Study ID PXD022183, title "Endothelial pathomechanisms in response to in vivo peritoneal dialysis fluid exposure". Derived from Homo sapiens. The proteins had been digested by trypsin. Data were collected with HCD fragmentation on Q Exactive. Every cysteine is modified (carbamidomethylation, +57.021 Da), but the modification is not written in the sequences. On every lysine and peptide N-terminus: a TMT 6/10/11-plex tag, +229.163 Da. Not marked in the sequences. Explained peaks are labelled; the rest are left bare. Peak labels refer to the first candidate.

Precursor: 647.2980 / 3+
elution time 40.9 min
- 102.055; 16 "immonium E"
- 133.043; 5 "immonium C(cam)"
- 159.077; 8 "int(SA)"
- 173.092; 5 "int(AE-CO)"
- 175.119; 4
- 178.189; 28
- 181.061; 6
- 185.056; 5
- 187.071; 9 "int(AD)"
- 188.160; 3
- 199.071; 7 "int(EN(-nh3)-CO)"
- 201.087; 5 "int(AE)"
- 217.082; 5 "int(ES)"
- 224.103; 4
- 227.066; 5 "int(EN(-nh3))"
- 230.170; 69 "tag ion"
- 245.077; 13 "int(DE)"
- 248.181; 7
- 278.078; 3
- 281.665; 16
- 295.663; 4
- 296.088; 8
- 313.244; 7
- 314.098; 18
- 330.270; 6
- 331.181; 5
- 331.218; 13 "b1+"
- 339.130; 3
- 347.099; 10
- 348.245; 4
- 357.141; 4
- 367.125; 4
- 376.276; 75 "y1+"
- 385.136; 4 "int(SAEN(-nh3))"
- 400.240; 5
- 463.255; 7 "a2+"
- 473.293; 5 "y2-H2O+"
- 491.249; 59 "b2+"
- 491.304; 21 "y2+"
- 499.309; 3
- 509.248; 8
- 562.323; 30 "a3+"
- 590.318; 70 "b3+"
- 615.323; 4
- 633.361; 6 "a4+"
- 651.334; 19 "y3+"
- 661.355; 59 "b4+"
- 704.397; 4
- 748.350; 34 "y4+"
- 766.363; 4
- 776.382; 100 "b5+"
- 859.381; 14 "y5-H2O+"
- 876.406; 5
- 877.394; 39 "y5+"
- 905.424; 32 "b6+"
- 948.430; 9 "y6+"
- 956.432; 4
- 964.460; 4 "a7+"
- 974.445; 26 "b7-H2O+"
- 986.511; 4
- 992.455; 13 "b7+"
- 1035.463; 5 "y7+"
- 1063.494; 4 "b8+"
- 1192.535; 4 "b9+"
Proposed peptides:
#1 TCVADESAEN(-nh3)CDK [0.90]
Calculated monoisotopic mass: 1938.8705 Da
Explained intensity: 81%
Backbone bonds with an ion: 12 of 12
Protein: Albumin (ALB, P02768)
Measured neutral mass: 1938.872 Da
Order not shown by the fragments: none